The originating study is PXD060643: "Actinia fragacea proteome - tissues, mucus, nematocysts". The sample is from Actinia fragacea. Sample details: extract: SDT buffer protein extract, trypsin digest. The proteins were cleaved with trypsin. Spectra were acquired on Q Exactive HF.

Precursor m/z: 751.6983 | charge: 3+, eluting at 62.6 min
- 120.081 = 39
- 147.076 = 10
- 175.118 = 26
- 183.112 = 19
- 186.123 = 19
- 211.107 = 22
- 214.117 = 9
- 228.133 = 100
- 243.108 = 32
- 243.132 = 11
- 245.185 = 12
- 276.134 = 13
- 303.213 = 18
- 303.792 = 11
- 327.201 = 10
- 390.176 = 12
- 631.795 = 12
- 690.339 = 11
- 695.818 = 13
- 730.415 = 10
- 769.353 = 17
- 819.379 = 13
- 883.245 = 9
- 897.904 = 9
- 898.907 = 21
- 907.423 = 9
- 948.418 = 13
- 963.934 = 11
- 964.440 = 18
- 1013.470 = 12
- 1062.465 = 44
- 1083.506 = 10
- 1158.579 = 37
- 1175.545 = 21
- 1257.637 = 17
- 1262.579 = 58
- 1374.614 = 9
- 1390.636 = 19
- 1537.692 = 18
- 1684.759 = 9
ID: LNVNQFFQSLNEEEEEKR (prob. 99%)
Mods: none
Theoretical neutral mass: 2252.0709 Da
Share of listed intensity explained: 76%
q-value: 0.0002
Protein match: Trichohyalin-like isoform X1 (LOC116302387, A0A6P8IMB6)
Position in protein: 2299-2316
Interpreted peaks: b2 228.133, y10 1262.579, y8 1062.465, immonium F 120.081, internal NQ 243.108, y1 175.118, b2-NH3 211.107, y9 1175.545, y11 1390.636, internal NV-CO 186.123, y2 303.213, y15^2+i 964.440, y12 1537.692, y12^2 769.353, internal QF 276.134, y11^2 695.818, y7 948.418, y6 819.379, internal NQF 390.176, y16^2 1013.470, y10^2 631.795, y15^2 963.934, y5 690.339, b3 327.201, internal NV 214.117, y13 1684.759, y14-H2O^2 897.904